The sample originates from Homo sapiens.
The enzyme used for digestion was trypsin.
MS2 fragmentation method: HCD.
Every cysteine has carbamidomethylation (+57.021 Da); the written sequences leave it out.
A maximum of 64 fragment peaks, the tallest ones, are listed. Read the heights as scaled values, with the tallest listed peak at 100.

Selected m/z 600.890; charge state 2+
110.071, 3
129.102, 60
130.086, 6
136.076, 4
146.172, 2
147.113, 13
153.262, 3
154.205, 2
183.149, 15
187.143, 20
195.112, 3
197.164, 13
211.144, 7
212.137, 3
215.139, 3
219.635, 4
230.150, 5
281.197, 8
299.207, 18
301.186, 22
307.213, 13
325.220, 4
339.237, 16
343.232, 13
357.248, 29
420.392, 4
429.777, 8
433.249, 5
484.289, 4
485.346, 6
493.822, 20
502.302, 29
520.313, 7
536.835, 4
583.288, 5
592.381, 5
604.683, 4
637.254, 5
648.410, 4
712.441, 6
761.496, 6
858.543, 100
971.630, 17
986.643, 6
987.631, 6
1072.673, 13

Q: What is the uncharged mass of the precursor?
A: Multiplying (m/z − 1.00728) by 2 gives a neutral mass of 1199.765 Da.

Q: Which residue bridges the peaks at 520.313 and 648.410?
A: The two peaks differ by 128.097; this matches lysine (K), residue mass 128.095.

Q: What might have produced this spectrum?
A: KTIPIKYPLK, 99%

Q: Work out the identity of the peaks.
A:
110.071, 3 [unknown]
129.102, 60 [y1-H2O+]
130.086, 6 [y1-NH3+]
136.076, 4 [immonium Y]
146.172, 2 [unknown]
147.113, 13 [y1+]
153.262, 3 [unknown]
154.205, 2 [unknown]
183.149, 15 [internal IP-CO]
187.143, 20 [internal TI-CO]
195.112, 3 [unknown]
197.164, 13 [unknown]
211.144, 7 [internal IP]
212.137, 3 [b2-H2O+]
215.139, 3 [internal TI]
219.635, 4 [unknown]
230.150, 5 [b2+]
281.197, 8 [unknown]
299.207, 18 [unknown]
301.186, 22 [unknown]
307.213, 13 [unknown]
325.220, 4 [b3-H2O+]
339.237, 16 [y3-H2O+]
343.232, 13 [b3+]
357.248, 29 [y3+]
420.392, 4 [unknown]
429.777, 8 [y7++]
433.249, 5 [unknown]
484.289, 4 [unknown]
485.346, 6 [unknown]
493.822, 20 [unknown]
502.302, 29 [y4-H2O+]
520.313, 7 [y4+]
536.835, 4 [y9++]
583.288, 5 [unknown]
592.381, 5 [precursor-NH3++]
604.683, 4 [unknown]
637.254, 5 [unknown]
648.410, 4 [y5+]
712.441, 6 [internal PIKYPL]
761.496, 6 [y6+]
858.543, 100 [y7+]
971.630, 17 [y8+]
986.643, 6 [unknown]
987.631, 6 [unknown]
1072.673, 13 [y9+]

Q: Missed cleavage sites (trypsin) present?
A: It contains 2, located after K1 and K6.

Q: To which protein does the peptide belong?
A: Isoleucine--tRNA ligase, cytoplasmic (IARS1, P41252), residues 839 to 848.

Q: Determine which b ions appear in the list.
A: b2 and b3.

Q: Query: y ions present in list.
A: y1, y3, y4, y5, y6, y7, y8 and y9.